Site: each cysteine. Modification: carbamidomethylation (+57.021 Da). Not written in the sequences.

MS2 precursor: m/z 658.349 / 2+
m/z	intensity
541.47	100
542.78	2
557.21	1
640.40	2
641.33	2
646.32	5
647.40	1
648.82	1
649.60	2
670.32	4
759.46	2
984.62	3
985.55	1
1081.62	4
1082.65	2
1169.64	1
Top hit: M[+31.9898]APPQISAEVLK
How sure: weak, 40%
Other contenders: none found
Neutral mass: 1314.683 Da
Fragment annotation:
| m/z | ion |
|---|---|
| 646.32 | y6 |
| 984.62 | y9 |
| 1081.62 | y10 |
| 541.47 | y10 2+ |
| 557.21 | b5 |
| 670.32 | b6 |
| 1169.64 | b11 |
| 649.60 | parent-H2O 2+ |
| 647.40 | y6 13C |
| 985.55 | y9 13C |
| 1082.65 | y10 13C |

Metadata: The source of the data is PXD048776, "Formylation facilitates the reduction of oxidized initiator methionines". Source species: Escherichia coli. The study asks how formylation or acetylation of initiator methionines affects their oxidation and their enzymatic reduction by methionine sulfoxide reductases. These two runs appear to be in vitro assays of a formylated MobB N-terminal substrate reduced by MsrA or by MsrB. Sample conditions: method: C18 nanoLC, Orbitrap Fusion Lumos, positive mode, DDA CID. The digestion used trypsin. Spectra were acquired by CID fragmentation. MS2 resolution: low (0.5 m/z tolerance).